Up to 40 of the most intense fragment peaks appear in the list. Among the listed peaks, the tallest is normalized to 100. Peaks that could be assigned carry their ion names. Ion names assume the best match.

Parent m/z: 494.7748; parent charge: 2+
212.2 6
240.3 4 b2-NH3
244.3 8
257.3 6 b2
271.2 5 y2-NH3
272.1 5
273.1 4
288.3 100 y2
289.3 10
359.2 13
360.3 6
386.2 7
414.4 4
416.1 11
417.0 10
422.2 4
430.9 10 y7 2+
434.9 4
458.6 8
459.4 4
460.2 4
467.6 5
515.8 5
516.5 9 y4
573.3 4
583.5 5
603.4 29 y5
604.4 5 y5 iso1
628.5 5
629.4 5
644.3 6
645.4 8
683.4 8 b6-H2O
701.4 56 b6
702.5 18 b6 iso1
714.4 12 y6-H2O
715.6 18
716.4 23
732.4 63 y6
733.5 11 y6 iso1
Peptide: [Carbamidomethyl]-AKESLDLR
Conf.: likely
Other contenders: AK[Carbamidomethyl]ESLDLR (unlikely)
Observed mass: 987.535 Da

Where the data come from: Sample source (organism): Mus musculus. Sample conditions: material: heart ventricle lysate; treatment: anti-RyR2 antibody. Digest: trypsin. Measured on LTQ Orbitrap Discovery (CID). Fragment tolerance: 0.5 m/z.